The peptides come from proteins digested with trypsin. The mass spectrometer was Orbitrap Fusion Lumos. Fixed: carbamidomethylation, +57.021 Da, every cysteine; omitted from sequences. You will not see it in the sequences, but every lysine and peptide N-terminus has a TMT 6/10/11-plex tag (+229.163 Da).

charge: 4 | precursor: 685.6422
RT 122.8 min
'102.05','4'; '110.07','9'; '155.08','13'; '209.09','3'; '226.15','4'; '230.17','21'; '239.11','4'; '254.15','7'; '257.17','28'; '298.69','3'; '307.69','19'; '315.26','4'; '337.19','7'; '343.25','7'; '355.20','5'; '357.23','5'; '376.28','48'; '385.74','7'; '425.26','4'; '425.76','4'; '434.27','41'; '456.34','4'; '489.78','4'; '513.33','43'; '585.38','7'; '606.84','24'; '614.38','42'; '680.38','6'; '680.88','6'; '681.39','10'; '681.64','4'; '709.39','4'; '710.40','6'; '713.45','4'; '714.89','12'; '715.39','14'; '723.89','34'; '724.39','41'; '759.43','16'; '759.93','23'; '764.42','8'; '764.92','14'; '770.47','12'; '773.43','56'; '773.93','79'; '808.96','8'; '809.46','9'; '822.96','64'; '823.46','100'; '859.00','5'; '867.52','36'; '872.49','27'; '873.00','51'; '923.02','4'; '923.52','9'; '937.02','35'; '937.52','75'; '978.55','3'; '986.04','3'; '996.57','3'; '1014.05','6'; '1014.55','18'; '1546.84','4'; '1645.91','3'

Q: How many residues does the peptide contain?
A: The peptide has 20 residues.

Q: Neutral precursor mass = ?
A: From (m/z − 1.00728) × 4 we get 2738.540 Da.

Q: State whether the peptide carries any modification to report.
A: No reportable modification.

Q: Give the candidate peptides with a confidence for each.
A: ILELNREDFSVVVEPGVTHK, probability 0.99

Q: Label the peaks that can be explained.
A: 376.28 = y1, 513.33 = y2, 257.17 = y2²⁺, 614.38 = y3, 307.69 = y3²⁺, 713.45 = y4, 357.23 = y4²⁺, 770.47 = y5, 385.74 = y5²⁺, 867.52 = y6, 434.27 = y6²⁺, 996.57 = y7, 343.25 = b1, 456.34 = b2, 585.38 = b3, 606.84 = b8²⁺, 680.38 = b9²⁺, 723.89 = b10²⁺, 773.43 = b11²⁺, 822.96 = b12²⁺, 872.49 = b13²⁺, 937.02 = b14²⁺, 1014.05 = b16²⁺, 298.69 = y3-H2O²⁺, 425.26 = y6-H2O²⁺, 978.55 = y7-H2O, 489.78 = y7-H2O²⁺, 714.89 = b10-H2O²⁺, 764.42 = b11-H2O²⁺, 315.26 = a1, 681.39 = prec-NH3⁴⁺, 155.08 = int(PG), 239.11 = int(TH), 254.15 = int(PGV), 355.20 = int(PGVT), 102.05 = imm. E, 110.07 = imm. H, 230.17 = cleaved tag, 425.76 = y6-H2O²⁺+i, 680.88 = b9²⁺+i, 681.64 = prec-NH3⁴⁺+i, 715.39 = b10-H2O²⁺+i, 724.39 = b10²⁺+i, 773.93 = b11²⁺+i, 823.46 = b12²⁺+i, 873.00 = b13²⁺+i, 937.52 = b14²⁺+i

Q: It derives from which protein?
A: D-lactate dehydrogenase (cytochrome) (LDHD, A0ABI7W2B1), residues 258 to 277.

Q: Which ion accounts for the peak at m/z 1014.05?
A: Peak m/z 1014.05 -> b16²⁺: the first 16 residues (ILELNREDFSVVVEPG), charge 2+.